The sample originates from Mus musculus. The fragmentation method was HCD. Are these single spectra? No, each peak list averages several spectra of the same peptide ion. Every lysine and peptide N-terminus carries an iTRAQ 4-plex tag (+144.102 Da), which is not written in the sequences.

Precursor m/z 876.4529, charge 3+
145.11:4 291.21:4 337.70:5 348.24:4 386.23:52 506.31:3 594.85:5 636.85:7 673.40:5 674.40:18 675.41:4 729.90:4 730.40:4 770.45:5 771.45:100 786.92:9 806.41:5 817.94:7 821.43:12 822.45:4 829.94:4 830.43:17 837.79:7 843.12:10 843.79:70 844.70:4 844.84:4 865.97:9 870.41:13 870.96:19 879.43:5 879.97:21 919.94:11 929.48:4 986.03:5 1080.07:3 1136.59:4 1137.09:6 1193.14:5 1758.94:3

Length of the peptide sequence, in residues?
20 residues long.

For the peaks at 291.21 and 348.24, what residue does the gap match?
The step is 57.03; glycine (G) has residue mass 57.02 and matches it.

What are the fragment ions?
  291.21 y1 +K
  348.24 y2 +G
  506.31 y4 +SA
  674.40 y6 +PA
  337.70 y6 2+
  771.45 y7 +P
  386.23 y7 2+
  673.40 b5
  879.43 b12 2+
  1136.59 y19-H3PO4 2+
  636.85 b9-H3PO4 2+
  729.90 b10-H3PO4 2+
  786.92 b11-H3PO4 2+
  830.43 b12-H3PO4 2+
  870.41 b12-H2O 2+
  1758.94 b13-H3PO4
  879.97 b13-H3PO4 2+
  919.94 b13-H2O 2+
  843.79 p-H3PO4 3+
  145.11 intact tag
  675.41 y6 iso1
  730.40 b10-H3PO4 2+ iso1
  1137.09 y19-H3PO4 2+ iso1

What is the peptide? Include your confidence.
1) LSSQLS(ph)EEKWNSVPPASAGK 0.90